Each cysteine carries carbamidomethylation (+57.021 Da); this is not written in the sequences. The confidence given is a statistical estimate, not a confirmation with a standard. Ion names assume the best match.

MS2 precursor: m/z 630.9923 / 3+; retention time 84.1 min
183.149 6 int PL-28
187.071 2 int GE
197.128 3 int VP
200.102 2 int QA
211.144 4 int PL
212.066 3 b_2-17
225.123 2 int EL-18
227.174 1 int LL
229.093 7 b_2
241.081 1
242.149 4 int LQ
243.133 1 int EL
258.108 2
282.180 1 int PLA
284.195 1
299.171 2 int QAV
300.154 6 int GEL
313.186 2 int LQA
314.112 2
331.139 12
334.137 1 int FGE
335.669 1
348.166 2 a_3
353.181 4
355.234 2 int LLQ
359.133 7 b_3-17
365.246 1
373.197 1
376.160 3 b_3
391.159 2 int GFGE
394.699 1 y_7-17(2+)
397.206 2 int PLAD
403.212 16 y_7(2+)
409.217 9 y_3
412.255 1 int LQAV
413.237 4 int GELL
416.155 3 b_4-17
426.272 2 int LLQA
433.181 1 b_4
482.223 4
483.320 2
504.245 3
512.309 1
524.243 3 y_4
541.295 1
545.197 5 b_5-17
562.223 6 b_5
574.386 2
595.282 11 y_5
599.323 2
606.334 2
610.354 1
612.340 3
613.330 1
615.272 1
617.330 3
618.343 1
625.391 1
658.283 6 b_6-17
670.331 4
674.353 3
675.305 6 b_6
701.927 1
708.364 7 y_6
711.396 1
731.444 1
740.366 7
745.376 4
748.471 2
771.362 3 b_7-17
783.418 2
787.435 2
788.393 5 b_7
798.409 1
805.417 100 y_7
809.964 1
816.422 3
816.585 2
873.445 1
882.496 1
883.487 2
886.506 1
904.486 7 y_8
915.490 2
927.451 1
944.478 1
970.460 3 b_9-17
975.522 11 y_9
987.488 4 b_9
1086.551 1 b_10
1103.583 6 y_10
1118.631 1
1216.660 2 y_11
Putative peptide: [Carbamyl]-QGFGELLQAVPLADSFR - 99%
Calculated monoisotopic mass: 1889.9636 Da
Error: -4.5 ppm
Bonds covered: 13 of 16
From protein: DNA repair nuclease/redox regulator APEX1 (APEX1, P27695)
Residues: 238-254
Protein's organism: Homo sapiens
Stretches of unproven order: Q1-G2, S15-R17

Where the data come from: Organism of origin: Homo sapiens. Sample details: strain: BT-474; material: cultured breast cancer cells; extract: full proteome, hydrophilic strong anion exchange fractionation; fraction: 10. Enzyme used for proteolysis: trypsin. For these spectra the fragmentation method was HCD.